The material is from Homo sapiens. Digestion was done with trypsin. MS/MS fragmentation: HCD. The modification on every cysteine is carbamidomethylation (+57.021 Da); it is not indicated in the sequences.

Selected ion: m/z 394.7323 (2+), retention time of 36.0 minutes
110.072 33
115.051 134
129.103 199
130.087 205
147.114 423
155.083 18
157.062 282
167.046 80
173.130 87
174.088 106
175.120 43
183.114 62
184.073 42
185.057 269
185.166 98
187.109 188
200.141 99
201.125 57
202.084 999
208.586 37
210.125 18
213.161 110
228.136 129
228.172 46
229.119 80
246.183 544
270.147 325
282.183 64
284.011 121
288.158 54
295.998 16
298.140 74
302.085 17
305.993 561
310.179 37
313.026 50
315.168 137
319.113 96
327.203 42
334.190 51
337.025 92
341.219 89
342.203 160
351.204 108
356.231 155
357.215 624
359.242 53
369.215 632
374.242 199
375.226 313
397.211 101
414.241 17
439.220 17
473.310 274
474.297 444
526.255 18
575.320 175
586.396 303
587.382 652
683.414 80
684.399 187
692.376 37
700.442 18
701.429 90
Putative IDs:
#1 SNLVQ(+0.98)VK, confident
Modifications: deamidation on Q5 | Elemental formula: C34H61N9O12 | Share of listed intensity explained: 58% | Backbone bonds with an ion: 6 of 6 | From protein: Zinc finger and BTB domain-containing protein 18 (ZBTB18, Q99592) | Position in protein: 267-273 | Measured neutral mass: 787.450 Da
Fragment assignments:
129.103: y1-H2O
130.087: y1-NH3
147.114: y1
174.088: a2
184.073: b2-H2O
185.057: b2-NH3
185.166: int. LV-CO
200.141: int. NL-CO
201.125: int. VQ(+0.98)-CO
202.084: b2
213.161: int. LV
228.136: int. NL
228.172: y2-H2O
229.119: int. VQ(+0.98)
246.183: y2
298.140: b3-NH3
315.168: b3
327.203: int. NLV
342.203: int. LVQ(+0.98)
357.215: y3-H2O
375.226: y3
397.211: b4-NH3
414.241: b4
474.297: y4
526.255: b5-NH3
587.382: y5
684.399: y6-NH3
701.429: y6